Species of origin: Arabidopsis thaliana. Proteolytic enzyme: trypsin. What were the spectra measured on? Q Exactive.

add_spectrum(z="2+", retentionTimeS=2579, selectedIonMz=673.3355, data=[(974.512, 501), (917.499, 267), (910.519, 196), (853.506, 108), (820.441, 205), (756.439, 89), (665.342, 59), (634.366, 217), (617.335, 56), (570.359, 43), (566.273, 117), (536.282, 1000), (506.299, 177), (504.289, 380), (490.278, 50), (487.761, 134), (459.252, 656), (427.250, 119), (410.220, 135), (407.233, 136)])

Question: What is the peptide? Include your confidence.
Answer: (-17.03)-QYPGPWQVM(+15.99)LK 99%

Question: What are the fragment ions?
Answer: 407.233 (y3), 427.250 (y7-CH4SO++), 459.252 (y7++), 487.761 (y8++), 504.289 (y9-CH4SO++), 506.299 (y4), 536.282 (y9++), 566.273 (internal PGPWQ), 570.359 (y5-CH4SO), 617.335 (y5-NH3), 634.366 (y5), 665.342 (internal PGPWQV), 756.439 (y6-CH4SO), 820.441 (y6), 910.519 (y8-CH4SO), 917.499 (y7), 974.512 (y8)

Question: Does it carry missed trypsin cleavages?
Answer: Missed sites: 0.

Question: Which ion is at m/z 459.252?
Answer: The ion at m/z 459.252 is y7++, corresponding to the last 7 residues (PWQVMLK), charge 2+.